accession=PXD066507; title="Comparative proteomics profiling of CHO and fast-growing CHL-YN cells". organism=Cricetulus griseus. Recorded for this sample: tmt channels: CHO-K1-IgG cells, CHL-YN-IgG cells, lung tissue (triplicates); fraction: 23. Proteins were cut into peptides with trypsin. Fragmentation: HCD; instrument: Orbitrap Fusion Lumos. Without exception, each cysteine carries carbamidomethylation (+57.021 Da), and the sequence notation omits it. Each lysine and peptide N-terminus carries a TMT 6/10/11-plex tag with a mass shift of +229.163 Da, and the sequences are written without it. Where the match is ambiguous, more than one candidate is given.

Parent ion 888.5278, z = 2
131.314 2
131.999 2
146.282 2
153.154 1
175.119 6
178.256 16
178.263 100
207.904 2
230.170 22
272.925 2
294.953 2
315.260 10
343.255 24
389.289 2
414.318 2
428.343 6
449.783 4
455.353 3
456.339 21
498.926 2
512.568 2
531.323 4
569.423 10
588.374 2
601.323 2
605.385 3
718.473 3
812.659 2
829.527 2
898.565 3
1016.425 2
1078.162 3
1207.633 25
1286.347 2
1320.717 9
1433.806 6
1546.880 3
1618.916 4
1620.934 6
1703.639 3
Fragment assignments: {"y1+": 175.119, "tag ion": 230.170, "a1+": 315.260, "b1+": 343.255, "a2+": 428.343, "b2+": 456.339, "y5+": 531.323, "b3+": 569.423, "b6-H2O+": 898.565, "y11+": 1207.633, "y12+": 1320.717, "y13+": 1433.806}
Likeliest peptide: LILPYSLSEAITAR
ID confidence: 90%
Mods: only the fixed ones | Theoretical neutral mass: 1775.0396 Da | Precursor error: +0.8 ppm | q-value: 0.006 | Order not shown by the fragments: P4-E9, A10-A13